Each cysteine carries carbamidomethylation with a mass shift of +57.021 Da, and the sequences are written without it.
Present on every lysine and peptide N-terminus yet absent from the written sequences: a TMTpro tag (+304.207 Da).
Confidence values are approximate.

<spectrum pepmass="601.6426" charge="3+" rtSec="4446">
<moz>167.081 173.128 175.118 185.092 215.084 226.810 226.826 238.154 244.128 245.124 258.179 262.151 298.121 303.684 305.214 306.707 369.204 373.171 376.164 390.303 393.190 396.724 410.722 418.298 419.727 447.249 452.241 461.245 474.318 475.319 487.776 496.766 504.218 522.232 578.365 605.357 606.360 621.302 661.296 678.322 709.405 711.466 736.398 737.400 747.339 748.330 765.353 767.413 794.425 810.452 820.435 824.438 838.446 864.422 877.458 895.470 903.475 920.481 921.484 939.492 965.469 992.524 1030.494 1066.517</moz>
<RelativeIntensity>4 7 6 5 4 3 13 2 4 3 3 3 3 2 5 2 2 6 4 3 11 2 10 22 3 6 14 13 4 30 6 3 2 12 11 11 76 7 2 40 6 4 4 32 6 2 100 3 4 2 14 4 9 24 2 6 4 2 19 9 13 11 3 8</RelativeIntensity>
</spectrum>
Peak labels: {"765.353": "y7+", "606.360": "b3+", "678.322": "y6+", "737.400": "b4+", "475.319": "b2+", "864.422": "y8+", "418.298": "b1+", "921.484": "b6-H2O+", "820.435": "b5-H2O+", "965.469": "y9+", "522.232": "y4+", "578.365": "a3+", "393.190": "y3+", "838.446": "b5+", "939.492": "b6+", "1066.517": "y10+", "621.302": "y5+", "747.339": "y7-H2O+", "709.405": "a4+", "175.118": "y1+", "373.171": "internal-SGVE", "305.214": "tag ion", "376.164": "y3-NH3+", "244.128": "internal-VSG", "245.124": "y2-NH3+", "390.303": "a1+", "262.151": "y2+", "748.330": "y7-NH3+", "810.452": "a5+", "661.296": "y6-NH3+", "504.218": "y4-H2O+"}
Candidate peptides:
1. LGMMTTVSGVEMSR [near certain, 99%]
Chemical formula: C68[13C]7H132N18[15N]2O24S3 | Precursor error: -0.1 ppm | Bonds covered: 13 of 13 | Observed mass: 1801.906 Da | Stretches of unproven order: none
Probable second peptide in the scan: LPPVVPAGPNNPLGR, charge 3, m/z 601.36; its peaks: b4+ 711.466, y7+ 767.413, y8+ 824.438, y9+ 895.470, y10+ 992.524

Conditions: Digest: trypsin. Tandem mass spectra were obtained on Orbitrap Fusion Lumos.